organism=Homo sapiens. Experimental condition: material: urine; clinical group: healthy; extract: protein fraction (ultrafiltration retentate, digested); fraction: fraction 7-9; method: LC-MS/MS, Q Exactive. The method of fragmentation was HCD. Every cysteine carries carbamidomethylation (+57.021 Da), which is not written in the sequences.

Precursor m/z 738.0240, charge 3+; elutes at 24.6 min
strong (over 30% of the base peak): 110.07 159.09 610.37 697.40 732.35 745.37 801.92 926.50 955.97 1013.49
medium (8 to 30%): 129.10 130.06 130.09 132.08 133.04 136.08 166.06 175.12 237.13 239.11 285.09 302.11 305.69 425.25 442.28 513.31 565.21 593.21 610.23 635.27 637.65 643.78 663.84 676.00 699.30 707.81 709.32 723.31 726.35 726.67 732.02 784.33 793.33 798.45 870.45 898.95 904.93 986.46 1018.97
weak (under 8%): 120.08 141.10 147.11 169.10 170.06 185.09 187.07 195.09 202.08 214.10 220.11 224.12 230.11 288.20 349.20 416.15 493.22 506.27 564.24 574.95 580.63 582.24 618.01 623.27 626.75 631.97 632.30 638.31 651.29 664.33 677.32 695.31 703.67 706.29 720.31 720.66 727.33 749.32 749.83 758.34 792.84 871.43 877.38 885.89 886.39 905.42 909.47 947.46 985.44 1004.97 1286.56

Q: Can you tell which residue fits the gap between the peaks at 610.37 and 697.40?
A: The peaks are 87.03 apart, matching serine (S) with residue mass 87.03.

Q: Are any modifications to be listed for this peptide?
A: Modifications to report: none.

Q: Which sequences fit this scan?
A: WDNGHLYREDQTSPAPGLR
Confidence in the match: high, 99%

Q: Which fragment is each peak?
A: H immonium = 110.07 | Y immonium = 136.08 | internal PA-28 = 141.10 | W immonium = 159.09 | internal PA = 169.10 | y1 = 175.12 | internal SP = 185.09 | internal GH = 195.09 | internal QT = 230.11 | y2 = 288.20 | b2 = 302.11 | y6^2 = 305.69 | y7^2 = 349.20 | b3 = 416.15 | y4-17 = 425.25 | y4 = 442.28 | y5 = 513.31 | internal YRED = 564.24 | a5 = 582.24 | b5-17 = 593.21 | b5 = 610.23 | y6 = 610.37 | b10-17^2 = 635.27 | y17^3 = 637.65 | b10^2 = 643.78 | y12^2 = 663.84 | y18^3 = 676.00 | y7 = 697.40 | b11-17^2 = 699.30 | b6-17 = 706.29 | b11^2 = 707.81 | b6 = 723.31 | precursor-18^3 = 732.02 | precursor-17^3 = 732.35 | y13^2 = 745.37 | b12-18^2 = 749.32 | b12-17^2 = 749.83 | b12^2 = 758.34 | b13-18^2 = 792.84 | b13-17^2 = 793.33 | y8 = 798.45 | y14^2 = 801.92 | y15^2 = 870.45 | b15-17^2 = 877.38 | b15^2 = 885.89 | b7 = 886.39 | y16^2 = 898.95 | y9-17 = 909.47 | y9 = 926.50 | y17-17^2 = 947.46 | y17^2 = 955.97 | y18-17^2 = 1004.97 | y18^2 = 1013.49 | b10 = 1286.56